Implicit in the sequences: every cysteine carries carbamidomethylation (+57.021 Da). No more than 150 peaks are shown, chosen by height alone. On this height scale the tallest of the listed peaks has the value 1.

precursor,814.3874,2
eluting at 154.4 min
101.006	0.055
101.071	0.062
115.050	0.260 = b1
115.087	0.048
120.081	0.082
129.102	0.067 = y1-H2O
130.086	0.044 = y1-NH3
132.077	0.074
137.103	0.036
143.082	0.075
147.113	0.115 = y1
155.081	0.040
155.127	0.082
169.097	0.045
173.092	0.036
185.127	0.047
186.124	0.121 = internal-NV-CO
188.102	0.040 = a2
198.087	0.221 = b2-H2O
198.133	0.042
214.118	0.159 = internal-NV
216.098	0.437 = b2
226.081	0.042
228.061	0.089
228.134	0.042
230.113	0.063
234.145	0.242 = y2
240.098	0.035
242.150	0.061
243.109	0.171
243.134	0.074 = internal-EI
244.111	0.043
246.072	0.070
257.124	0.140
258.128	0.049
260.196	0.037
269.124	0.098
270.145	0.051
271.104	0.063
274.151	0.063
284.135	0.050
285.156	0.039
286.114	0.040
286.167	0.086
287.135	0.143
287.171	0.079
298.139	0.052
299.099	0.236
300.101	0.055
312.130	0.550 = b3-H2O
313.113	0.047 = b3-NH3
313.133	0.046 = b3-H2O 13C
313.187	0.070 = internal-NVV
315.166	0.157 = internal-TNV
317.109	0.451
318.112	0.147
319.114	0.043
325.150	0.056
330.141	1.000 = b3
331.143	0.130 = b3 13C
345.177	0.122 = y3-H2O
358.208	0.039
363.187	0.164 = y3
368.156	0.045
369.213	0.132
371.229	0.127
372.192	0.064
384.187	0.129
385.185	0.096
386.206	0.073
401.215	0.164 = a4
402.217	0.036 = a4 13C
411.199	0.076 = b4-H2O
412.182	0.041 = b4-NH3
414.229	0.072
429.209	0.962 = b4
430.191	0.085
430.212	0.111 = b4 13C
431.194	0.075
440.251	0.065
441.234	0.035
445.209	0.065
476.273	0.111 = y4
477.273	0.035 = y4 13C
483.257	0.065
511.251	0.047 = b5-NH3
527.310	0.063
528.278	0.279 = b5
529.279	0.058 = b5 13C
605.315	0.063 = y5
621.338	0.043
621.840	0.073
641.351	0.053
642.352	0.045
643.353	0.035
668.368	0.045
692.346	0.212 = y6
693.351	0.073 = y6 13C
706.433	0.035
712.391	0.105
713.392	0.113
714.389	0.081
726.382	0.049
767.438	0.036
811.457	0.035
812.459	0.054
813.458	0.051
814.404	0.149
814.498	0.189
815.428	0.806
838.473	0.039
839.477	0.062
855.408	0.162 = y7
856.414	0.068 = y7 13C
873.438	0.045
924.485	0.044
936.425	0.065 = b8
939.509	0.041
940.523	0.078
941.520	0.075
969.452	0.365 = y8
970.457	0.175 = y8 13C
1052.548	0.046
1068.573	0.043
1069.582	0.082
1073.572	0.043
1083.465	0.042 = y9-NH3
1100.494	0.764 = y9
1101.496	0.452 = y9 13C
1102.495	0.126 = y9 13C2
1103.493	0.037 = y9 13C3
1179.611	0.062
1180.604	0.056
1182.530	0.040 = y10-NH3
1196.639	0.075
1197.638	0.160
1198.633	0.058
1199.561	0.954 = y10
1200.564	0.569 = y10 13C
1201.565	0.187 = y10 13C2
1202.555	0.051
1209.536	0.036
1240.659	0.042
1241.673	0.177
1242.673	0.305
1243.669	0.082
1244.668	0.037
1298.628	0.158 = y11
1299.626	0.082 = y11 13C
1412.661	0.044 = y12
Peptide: (carb)-ATNVVMNYSEIESK (confidence 0.99)
Modifications: carbamylation on the N-terminus
Molecular formula: C68H110N18O26S
Share of listed intensity explained: 56%
Bond coverage: 13 of 13
Taxon: Homo sapiens
Measured neutral mass: 1626.760 Da
Residues whose order the peaks leave open: none

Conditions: Sample source (organism): Homo sapiens. Experimental condition: material: cells; strain: 143B.TK- and its rho0 derivative (mixed); method: SILAC labelling, Q Exactive; silac mix: rho0 cells versus parental 143B.TK- cells. The proteins had been digested by trypsin. The experiment used HCD for fragmentation.